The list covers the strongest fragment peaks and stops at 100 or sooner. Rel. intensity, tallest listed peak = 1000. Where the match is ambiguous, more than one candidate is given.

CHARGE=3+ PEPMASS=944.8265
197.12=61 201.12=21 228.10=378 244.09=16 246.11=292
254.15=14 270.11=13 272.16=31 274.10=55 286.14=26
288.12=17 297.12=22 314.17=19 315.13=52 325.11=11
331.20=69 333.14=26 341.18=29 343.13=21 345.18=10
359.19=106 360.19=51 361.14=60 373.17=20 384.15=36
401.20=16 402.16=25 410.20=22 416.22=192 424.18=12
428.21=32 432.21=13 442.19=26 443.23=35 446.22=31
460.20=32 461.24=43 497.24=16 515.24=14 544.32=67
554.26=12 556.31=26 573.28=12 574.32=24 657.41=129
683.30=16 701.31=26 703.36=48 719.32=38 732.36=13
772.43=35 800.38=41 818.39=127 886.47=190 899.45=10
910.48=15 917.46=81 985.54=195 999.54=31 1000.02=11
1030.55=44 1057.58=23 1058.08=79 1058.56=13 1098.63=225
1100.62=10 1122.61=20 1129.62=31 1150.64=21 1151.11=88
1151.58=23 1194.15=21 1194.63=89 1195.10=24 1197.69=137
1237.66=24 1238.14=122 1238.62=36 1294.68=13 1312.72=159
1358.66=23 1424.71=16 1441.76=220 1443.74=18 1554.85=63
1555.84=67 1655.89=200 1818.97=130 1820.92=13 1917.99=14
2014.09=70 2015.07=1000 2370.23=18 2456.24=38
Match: SSALSSGEVPVYTLEDVLVNDIKGPSR
Est. probability: 0.99
PTMs: none; Matched intensity: 75%; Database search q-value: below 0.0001; Protein match: 5-hydroxyisourate hydrolase (SMACR_04493, A0A8S9A055); Residues: 64-90; Protein's organism: Sordaria macrospora; Peptide ends: one end was not made by the enzyme; Order not fixed by the main ion series: S1-A3, S6-E8, P10-V11, G24-R27
Fragment annotation:
y4: 416.22
y5: 544.32
y6: 657.41
y7: 772.43
y8: 886.47
y9: 985.54
y10: 1098.63
y11: 1197.69
y12: 1312.72
y13: 1441.76
y14: 1554.85
y15: 1655.89
y16: 1818.97
y18: 2015.07
y19 2+: 1057.58
b3: 246.11
b4: 359.19
b5: 446.22
b8: 719.32
b9: 818.39
y18-NH3 2+: 999.54
y22-NH3: 2370.23
b3-H2O: 228.10
b4-H2O: 341.18
b5-H2O: 428.21
b6-H2O: 515.24
b8-H2O: 701.31
b9-H2O: 800.38
b24-H2O: 2456.24
a4: 331.20
int. LS: 201.12
int. SAL-H2O: 254.15
int. SAL: 272.16
int. SGE: 274.10
int. GEV: 286.14
int. LSSG: 345.18
int. PVY: 360.19
int. SSGE: 361.14
int. SGEV: 373.17
int. PVYT: 461.24
int. PVYTL: 574.32
int. PVYTLE: 703.36

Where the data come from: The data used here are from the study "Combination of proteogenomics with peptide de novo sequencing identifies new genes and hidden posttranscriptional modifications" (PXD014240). This one is from Sordaria macrospora. Conditions of this sample: strain: R19027 (wild type); genotype: wild type; genome: PRJNA391581; material: mycelium; time: 7 days; medium: BMM liquid medium; method: trypsin digestion, pH 8. Proteolysis was carried out with trypsin.